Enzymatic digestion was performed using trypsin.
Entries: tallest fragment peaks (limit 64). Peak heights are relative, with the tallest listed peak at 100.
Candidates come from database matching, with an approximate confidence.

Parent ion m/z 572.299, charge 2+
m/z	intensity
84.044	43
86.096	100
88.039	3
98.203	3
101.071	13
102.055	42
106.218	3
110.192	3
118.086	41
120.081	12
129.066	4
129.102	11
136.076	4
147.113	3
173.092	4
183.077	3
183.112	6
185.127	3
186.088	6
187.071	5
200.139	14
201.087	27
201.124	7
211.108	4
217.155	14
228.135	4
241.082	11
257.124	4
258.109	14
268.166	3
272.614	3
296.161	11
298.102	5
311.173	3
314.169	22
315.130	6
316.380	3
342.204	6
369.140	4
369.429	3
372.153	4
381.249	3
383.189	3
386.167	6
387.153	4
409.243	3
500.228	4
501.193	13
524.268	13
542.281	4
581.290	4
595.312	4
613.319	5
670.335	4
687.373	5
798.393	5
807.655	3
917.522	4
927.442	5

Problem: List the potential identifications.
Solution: EALLDAGQEVV 99%

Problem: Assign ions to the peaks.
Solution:
84.044,imm. E-H2O
86.096,imm. L/I
88.039,imm. D
101.071,imm. Q
102.055,a1
118.086,y1
129.066,AG internal
173.092,a2
183.077,b2-H2O
185.127,AL internal
186.088,GQ internal
187.071,DA internal
201.087,b2
217.155,y2
257.124,AGQ internal
258.109,QE internal
296.161,b3-H2O
314.169,b3
315.130,GQE internal
342.204,LLD internal
372.153,DAGQ internal
386.167,AGQE internal
409.243,b4-H2O
524.268,b5-H2O
542.281,b5
595.312,b6-H2O
613.319,b6
670.335,b7
798.393,b8
927.442,b9

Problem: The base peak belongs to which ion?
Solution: The ion imm. L/I gives the peak at m/z 86.096; it corresponds to the immonium ion of leucine or isoleucine.

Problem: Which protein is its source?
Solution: COP-associated protein (copP, Q48271, Helicobacter pylori), residues 56 to 66.

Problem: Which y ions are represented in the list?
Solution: y1 and y2.